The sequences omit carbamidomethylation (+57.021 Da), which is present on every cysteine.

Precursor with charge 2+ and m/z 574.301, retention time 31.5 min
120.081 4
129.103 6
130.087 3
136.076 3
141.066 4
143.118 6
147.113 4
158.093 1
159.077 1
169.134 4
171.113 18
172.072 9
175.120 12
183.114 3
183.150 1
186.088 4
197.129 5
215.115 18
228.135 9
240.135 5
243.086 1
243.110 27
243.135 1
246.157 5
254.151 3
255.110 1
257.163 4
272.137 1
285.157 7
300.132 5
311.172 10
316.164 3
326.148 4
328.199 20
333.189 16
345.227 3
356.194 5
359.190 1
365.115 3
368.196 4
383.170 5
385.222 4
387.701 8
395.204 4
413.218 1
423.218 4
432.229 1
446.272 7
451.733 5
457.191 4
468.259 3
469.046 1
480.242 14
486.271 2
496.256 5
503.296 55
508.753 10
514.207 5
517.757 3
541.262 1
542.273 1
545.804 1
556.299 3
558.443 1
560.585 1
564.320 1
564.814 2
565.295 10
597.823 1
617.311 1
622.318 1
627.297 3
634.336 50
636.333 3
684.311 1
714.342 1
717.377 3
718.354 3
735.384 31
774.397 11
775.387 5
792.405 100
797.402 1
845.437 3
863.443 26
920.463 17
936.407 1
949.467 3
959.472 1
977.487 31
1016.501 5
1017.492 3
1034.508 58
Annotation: 141.066 int(GT-H2O) | 143.118 a2 | 158.093 y1-NH3 | 159.077 int(GT) | 171.113 b2 | 172.072 int(GGG) | 175.120 y1 | 186.088 int(GGA) | 228.135 b3 | 243.110 int(GGGA) | 246.157 y2 | 257.163 a4 | 285.157 b4 | 316.164 y3-NH3 | 328.199 a5 | 333.189 y3 | 356.194 b5 | 359.190 y7-H2O++ | 368.196 y7++ | 385.222 a6 | 387.701 y8-H2O++ | 395.204 b6-H2O | 413.218 b6 | 423.218 y9-H2O++ | 432.229 y9++ | 446.272 y4 | 451.733 y10-H2O++ | 480.242 y11-H2O++ | 486.271 y5-NH3 | 496.256 b7-H2O | 503.296 y5 | 508.753 y12-H2O++ | 517.757 y12++ | 565.295 prec-H2O++ | 617.311 y6-NH3 | 627.297 b8-H2O | 634.336 y6 | 684.311 b9-H2O | 717.377 y7-H2O | 718.354 y7-NH3 | 735.384 y7 | 774.397 y8-H2O | 792.405 y8 | 797.402 b10-H2O | 845.437 y9-H2O | 863.443 y9 | 920.463 y10 | 959.472 y11-H2O | 977.487 y11 | 1016.501 y12-H2O | 1034.508 y12
Top candidate: LGGGAGTMGLSAR
Certainty: confident
Mods: none
Molecular formula: C46H82N16O16S
Calculated monoisotopic mass: 1146.5815 Da
Cleavages seen: 12 of 12
Precursor neutral mass: 1146.587 Da

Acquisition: The origin of the sample is Homo sapiens. For these spectra the fragmentation method was HCD.